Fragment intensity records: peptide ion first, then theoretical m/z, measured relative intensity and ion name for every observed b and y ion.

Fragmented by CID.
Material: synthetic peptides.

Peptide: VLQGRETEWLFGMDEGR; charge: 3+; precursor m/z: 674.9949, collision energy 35
213.16	21	b2
232.14	11	y2
341.22	32	b3
361.18	54	y3
398.24	32	b4
406.17	247	y7++
457.24	43	b8++
462.72	43	y8++
476.21	150	y4
550.28	333	b9++
554.34	32	b5
555.76	64	y9++
607.25	999	y5
664.27	698	y6
680.36	21	b11++
683.38	32	b6
708.87	269	b12++
735.32	21	y12++
774.39	140	b13++
784.43	21	b7
811.34	634	y7
813.37	86	y13++
831.90	54	b14++
841.88	43	y14++
896.42	129	b15++
905.91	75	y15++
913.47	97	b8
924.42	86	y8
962.45	43	y16++
1099.55	54	b9
1110.50	21	y9
1212.64	86	b10

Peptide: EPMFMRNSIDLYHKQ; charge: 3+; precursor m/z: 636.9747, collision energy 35
275.17	137	y2
288.15	55	y4++
344.69	260	y5++
358.14	27	b3
402.21	287	y6++
412.23	233	y3
458.75	233	y7++
502.26	82	y8++
553.76	55	b9++
559.29	55	y9++
575.29	383	y4
611.27	55	b10++
667.82	14	b11++
688.38	219	y5
702.86	465	y11++
749.35	41	b12++
776.39	260	y12++
792.35	27	b6
803.40	999	y6
817.88	41	b13++
841.91	342	y13++
881.92	438	b14++
890.44	68	y14++
916.49	110	y7
993.43	14	b8
1003.52	27	y8

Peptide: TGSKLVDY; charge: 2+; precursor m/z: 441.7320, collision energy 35
159.08	190	b2
182.08	619	y1
246.11	20	b3
297.11	769	y2
319.18	20	y5++
351.20	140	b7++
362.70	20	y6++
374.20	60	b4
391.21	30	y7++
396.18	80	y3
487.29	70	b5
509.26	40	y4
586.36	809	b6
637.36	100	y5
701.38	999	b7
724.39	569	y6
781.41	70	y7

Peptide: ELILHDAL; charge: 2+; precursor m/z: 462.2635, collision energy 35
132.10	172	y1
203.14	69	y2
243.13	413	b2
318.17	69	y3
341.20	379	y6++
356.22	138	b3
361.20	34	b6++
396.72	413	b7++
397.74	241	y7++
455.22	689	y4
568.31	964	y5
606.36	69	b5
681.39	999	y6
721.39	103	b6
792.43	413	b7

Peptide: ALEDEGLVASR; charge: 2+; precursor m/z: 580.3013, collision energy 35
175.12	102	y1
185.13	184	b2
262.15	326	y2
301.68	41	y6++
314.17	102	b3
333.19	999	y3
423.72	41	y8++
429.20	143	b4
432.26	958	y4
488.24	408	y9++
545.34	387	y5
558.24	673	b5
602.36	775	y6
615.26	122	b6
728.35	530	b7
731.40	326	y7
827.41	632	b8
846.43	734	y8
898.45	306	b9
975.47	897	y9
985.48	143	b10

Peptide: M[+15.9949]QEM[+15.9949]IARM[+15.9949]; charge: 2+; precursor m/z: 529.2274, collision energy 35
166.05	480	y1
276.10	360	b2
322.15	639	y2
391.68	40	y6++
393.19	799	y3
405.14	320	b3
446.70	999	b7++
455.71	80	y7++
506.28	559	y4
552.18	160	b4
653.31	559	y5
665.26	280	b5
736.30	280	b6
782.35	679	y6
892.40	639	b7
910.41	80	y7

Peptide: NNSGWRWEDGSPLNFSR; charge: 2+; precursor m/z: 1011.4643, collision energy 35
409.22	10	y3
523.26	10	y4
715.33	40	b6
732.35	10	y12++
733.40	70	y6
820.43	20	y7
825.39	10	y13++
853.91	10	y14++
877.45	999	y8
880.89	10	b15++
897.42	30	y15++
901.41	10	b7
954.44	20	y16++
992.48	90	y9
1030.45	60	b8
1121.52	20	y10
1145.48	869	b9
1202.50	20	b10
1289.53	50	b11
1307.60	60	y11
1499.67	20	b13
1613.71	10	b14
1847.81	20	b16

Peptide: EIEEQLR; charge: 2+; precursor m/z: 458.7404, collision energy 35
175.12	390	y1
243.13	120	b2
273.16	20	y4++
288.20	999	y2
337.68	529	y5++
372.18	60	b3
394.22	30	y6++
416.26	879	y3
501.22	20	b4
545.30	869	y4
629.28	20	b5
674.35	559	y5
742.36	90	b6
787.43	10	y6